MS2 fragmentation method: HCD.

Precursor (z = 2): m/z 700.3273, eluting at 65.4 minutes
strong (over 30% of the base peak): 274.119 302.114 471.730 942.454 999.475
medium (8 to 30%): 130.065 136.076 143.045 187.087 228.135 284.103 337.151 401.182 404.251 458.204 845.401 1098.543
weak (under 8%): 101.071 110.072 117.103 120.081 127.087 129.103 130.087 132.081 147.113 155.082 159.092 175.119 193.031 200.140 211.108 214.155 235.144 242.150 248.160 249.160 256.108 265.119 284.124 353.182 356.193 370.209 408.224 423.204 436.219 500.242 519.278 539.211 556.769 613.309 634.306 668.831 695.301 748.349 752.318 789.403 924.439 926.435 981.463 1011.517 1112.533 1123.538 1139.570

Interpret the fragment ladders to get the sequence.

The neutral mass calculated from the precursor m/z 700.3273 and charge 2+ is 1398.640 Da.

In the y series, reading runs from the C-terminus and begins at water plus a proton (19.018):
y1 147.113: +128.095 = K
y2 248.160: +101.047 = T
y ion 404.251: +156.091 = a gap that fits R, or G + V (order open)
y ion 519.278: +115.027 = possibly D
y ion 634.306: +115.028 = D
y ion 748.349: +114.043 = N
y ion 845.401: +97.052 = P
y ion 942.454: +97.053 = P
y ion 999.475: +57.021 = G
y ion 1098.543: +99.068 = V
Going from the last y ion to the whole peptide (MH+): 301.10 = a gap that fits D + W (order open)

Take a proton (1.007) as the start and read the b series from the N-terminus:
b2 302.114: +301.107 = a gap that fits D + W (order open)
b3 401.182: +99.068 = V
b4 458.204: +57.022 = G

That gives [gap 301.107]VGPPND[gap 115.027][gap 156.091]TK; these steps do not settle the rest.

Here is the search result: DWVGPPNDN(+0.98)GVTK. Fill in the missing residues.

301.107 Da is DW, whose residues add up to 301.106.
115.027 Da is N(+0.98), whose residues add up to 115.027.
156.091 Da is GV, whose residues add up to 156.090.
Peptide mass: 1398.642 Da (calculated).

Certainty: 99%
Peak assignments:
147.113 y1
248.160 y2
404.251 y4
519.278 y5
634.306 y6
748.349 y7
845.401 y8
423.204 y8^2
942.454 y9
471.730 y9^2
999.475 y10
500.242 y10^2
1098.543 y11
302.114 b2
401.182 b3
458.204 b4
129.103 y1-18
130.087 y1-17
924.439 y9-18
981.463 y10-18
284.103 b2-18
274.119 a2
127.087 internal GP-28
155.082 internal GP
539.211 internal PPNDN(+0.98)
159.092 Imm-W